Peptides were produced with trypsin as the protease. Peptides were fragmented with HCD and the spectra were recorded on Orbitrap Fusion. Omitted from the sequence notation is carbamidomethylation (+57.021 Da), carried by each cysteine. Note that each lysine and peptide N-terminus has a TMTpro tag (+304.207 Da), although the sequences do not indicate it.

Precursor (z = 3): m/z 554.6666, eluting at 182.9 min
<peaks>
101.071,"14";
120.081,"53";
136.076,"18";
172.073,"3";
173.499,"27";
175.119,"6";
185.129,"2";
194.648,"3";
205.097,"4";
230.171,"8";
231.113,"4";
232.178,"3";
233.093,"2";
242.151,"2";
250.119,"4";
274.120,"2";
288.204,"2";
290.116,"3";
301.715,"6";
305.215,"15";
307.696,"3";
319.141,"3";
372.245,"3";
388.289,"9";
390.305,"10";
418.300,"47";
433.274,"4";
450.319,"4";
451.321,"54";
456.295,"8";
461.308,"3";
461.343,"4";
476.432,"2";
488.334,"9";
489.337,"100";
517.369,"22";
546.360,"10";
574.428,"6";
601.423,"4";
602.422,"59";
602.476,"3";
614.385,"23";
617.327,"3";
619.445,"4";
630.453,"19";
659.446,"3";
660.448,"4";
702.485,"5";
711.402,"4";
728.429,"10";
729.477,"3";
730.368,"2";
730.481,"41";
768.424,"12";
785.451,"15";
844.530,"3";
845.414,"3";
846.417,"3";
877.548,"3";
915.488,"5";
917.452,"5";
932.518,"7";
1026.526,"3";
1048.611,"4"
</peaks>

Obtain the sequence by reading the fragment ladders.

The neutral mass of the precursor (m/z 554.6666, 3+) is 1660.978 Da.

y ladder as read from the C-terminus, with water plus a proton (19.018) as the base:
y1 451.321: +432.303 = K(+304.21)
y2 614.385: +163.064 = Y
y3 728.429: +114.044 = N
y4 785.451: +57.022 = G
y5 932.518: +147.067 = F
Last y ion to MH+: 729.47 = unidentified residues

For the b series, read from the N-terminus and start from a proton (1.007):
b1 418.300: +417.293 = L/I with the terminal +304.21
b2 489.337: +71.037 = A
b3 602.422: +113.085 = L/I
b4 730.481: +128.059 = Q
b5 877.548: +147.067 = F
b7 1048.611: +171.063 = possibly G + N
MH+ - H2O - last b ion: 595.36 = possibly K(+304.21) + Y

The matched peptide is LAIQFGNYK, calculated mass 1660.980 Da. The mass differences alone cannot distinguish L from I.

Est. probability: 0.99
Fragment ions: imm(Q) = 101.071, imm(F) = 120.081, imm(Y) = 136.076, int. GN = 172.073, int. AI = 185.129, int. FG = 205.097, int. IQ = 242.151, whole tag = 305.215, y2²⁺ = 307.696, int. FGN = 319.141, a1 = 390.305, b1 = 418.300, y1 = 451.321, a2 = 461.343, b2 = 489.337, a3 = 574.428, b3 = 602.422, y2 = 614.385, a4 = 702.485, y3-NH3 = 711.402, y3 = 728.429, b4 = 730.481, y4-NH3 = 768.424, y4 = 785.451, b5 = 877.548, y5-NH3 = 915.488, y5 = 932.518, b7 = 1048.611